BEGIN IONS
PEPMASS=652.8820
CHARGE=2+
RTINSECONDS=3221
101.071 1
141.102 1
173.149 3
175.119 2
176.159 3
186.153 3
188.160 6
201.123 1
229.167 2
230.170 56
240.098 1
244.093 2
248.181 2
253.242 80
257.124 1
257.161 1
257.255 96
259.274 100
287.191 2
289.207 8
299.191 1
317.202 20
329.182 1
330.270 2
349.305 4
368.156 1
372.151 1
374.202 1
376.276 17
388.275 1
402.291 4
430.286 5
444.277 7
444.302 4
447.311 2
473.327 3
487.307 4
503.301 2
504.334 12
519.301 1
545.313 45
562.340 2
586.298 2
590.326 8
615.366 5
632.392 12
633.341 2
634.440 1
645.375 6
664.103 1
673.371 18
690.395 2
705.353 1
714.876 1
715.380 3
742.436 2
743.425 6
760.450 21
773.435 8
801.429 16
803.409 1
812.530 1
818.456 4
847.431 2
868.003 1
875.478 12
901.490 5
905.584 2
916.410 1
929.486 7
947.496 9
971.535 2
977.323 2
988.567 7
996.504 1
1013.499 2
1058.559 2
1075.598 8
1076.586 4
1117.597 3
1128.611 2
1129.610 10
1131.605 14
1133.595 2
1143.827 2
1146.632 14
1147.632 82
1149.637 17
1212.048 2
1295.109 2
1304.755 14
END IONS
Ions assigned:
m/z 376.276: y(1) +K[TMT6plex]
m/z 504.334: y(2) +Q
m/z 632.392: y(3) +Q
m/z 760.450: y(4) +Q
m/z 875.478: y(5) +D
m/z 988.567: y(6) +L
m/z 317.202: b(1) +[TMT6plex]-S
m/z 430.286: b(2) +L
m/z 545.313: b(3) +D
m/z 673.371: b(4) +Q
m/z 801.429: b(5) +Q
m/z 929.486: b(6) +Q
m/z 487.307: y(2)-NH3
m/z 615.366: y(3)-NH3
m/z 742.436: y(4)-H2O
m/z 743.425: y(4)-NH3
m/z 971.535: y(6)-NH3
m/z 289.207: a(1)
m/z 402.291: a(2)
m/z 645.375: a(4)
m/z 773.435: a(5)
m/z 901.490: a(6)
m/z 1304.755: p
m/z 372.151: internal DQQ
m/z 101.071: imm(Q)
m/z 230.170: tag ion
Best match: [TMT6plex]-SLDQQQK[TMT6plex], confident
Mods: a TMT 6/10/11-plex tag on the N-terminus and a TMT 6/10/11-plex tag on K7; Formula: C50[13C]8H99N13[15N]2O18; Calculated mass: 1303.7502 Da; Share of listed intensity explained: 36%; Bonds covered: 6 of 6; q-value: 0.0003; Source protein: Septin 7 (MGAL_10B012631, A0A8B6EAT0); Organism: Mytilus galloprovincialis; Neutral mass: 1303.749 Da; Stretches of unproven order: none

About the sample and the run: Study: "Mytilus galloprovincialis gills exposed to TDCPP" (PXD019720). The sample analysed here came from Mytilus galloprovincialis. Sample conditions: run type: fraction series; material: gills; mixed conditions: control, solvent control (acetone) and TDCPP 10 µg/L at 7 and 28 days; extract: high pH reversed-phase peptide fraction; fraction: fraction 4. Proteins were proteolysed with trypsin. Spectra from LTQ Orbitrap Elite.